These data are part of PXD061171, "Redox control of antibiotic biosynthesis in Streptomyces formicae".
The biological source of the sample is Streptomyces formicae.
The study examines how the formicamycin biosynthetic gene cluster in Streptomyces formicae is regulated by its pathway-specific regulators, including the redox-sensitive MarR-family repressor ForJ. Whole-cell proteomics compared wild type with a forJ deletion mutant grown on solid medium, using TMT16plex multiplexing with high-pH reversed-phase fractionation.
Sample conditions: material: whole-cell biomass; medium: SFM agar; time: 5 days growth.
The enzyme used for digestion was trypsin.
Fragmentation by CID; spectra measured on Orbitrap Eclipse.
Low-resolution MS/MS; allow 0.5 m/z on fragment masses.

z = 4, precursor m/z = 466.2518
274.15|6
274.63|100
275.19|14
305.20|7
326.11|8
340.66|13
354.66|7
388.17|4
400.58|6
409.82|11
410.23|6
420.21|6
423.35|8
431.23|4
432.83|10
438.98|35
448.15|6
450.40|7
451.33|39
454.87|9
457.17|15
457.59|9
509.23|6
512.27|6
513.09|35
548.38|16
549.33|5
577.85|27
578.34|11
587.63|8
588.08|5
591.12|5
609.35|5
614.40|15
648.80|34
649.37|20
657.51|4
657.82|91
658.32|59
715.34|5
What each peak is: {"y2++": 274.63, "b12++": 657.82, "y1+": 451.33, "b12+++": 438.98, "y11+++": 513.09, "b12-H2O++": 648.80, "y8++": 577.85, "y2+": 548.38, "b11++": 614.40, "b3+": 326.11, "b4+ or y5++": 423.35, "b5++": 305.20, "b9++": 509.23, "b5+": 609.35}
Rank 1: TSHPWVGDHPLSPK(tmtpro)
Certainty: 99%
Mods: a TMTpro tag on K14
Precursor error: -1.4 ppm
Explained intensity: 62%
Backbone bonds with an ion: 7 of 13
Organism: Streptomyces formicae
Precursor neutral mass: 1860.978 Da